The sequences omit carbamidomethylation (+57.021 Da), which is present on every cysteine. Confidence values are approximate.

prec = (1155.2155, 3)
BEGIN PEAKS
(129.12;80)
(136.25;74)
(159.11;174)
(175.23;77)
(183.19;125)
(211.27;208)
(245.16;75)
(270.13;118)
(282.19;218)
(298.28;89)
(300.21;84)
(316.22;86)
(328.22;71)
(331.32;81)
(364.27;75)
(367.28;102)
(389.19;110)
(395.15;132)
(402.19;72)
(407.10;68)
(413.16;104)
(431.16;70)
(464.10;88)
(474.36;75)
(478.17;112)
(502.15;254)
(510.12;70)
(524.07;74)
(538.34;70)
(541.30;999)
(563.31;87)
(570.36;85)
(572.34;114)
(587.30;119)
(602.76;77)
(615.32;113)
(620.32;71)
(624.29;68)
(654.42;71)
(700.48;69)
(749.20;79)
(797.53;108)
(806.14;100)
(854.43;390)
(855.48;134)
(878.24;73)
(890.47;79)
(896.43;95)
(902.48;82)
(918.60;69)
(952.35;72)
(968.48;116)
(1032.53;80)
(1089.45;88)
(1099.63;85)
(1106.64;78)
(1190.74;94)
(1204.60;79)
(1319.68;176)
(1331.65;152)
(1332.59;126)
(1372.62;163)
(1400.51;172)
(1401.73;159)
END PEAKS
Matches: {"DADSTEFRPNAPVPLVIDM[+15.9949]PEHNPGNLGGTMR": "probable, 85%", "DADSTEFRPNAPVPLVIDMPEHNPGNLGGTM[+15.9949]R": "unlikely, 5%"}
Mods: oxidation on M19 | Theoretical neutral mass: 3462.6296 Da | Error: -1.4 ppm | Backbone bonds with an ion: 8 of 31 | From protein: CTP synthase 2 (CTPS2, Q9NRF8) | Protein positions: 418-449
Annotated peaks (first sequence):
a2: 159.11
b13: 1400.51
a13: 1372.62
b4 or y3-H2O: 389.19
b15 2+: 806.14
y4: 464.10
y9: 902.48
y19 2+: 1032.53
b11: 1204.60
b11 2+: 602.76
y1: 175.23
y16 2+: 878.24
y17-H2O 2+: 918.60
y3: 407.10

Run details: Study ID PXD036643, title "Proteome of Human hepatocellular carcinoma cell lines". Sample source (organism): Homo sapiens. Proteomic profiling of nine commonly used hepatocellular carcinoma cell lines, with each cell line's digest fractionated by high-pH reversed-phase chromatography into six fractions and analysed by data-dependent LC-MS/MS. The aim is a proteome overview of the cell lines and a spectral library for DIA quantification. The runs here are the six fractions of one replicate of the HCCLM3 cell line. Conditions of this sample: run type: fraction series; strain: HCCLM3; material: cultured cells; health: hepatocellular carcinoma; medium: DMEM with 10% fetal bovine serum; extract: whole-cell lysate tryptic peptides, high-pH reversed-phase fractionated; fraction: 5. Cleaved with trypsin. Peptides were fragmented with HCD and the spectra were recorded on Q Exactive HF. Fragment m/z values are accurate only to about 0.5.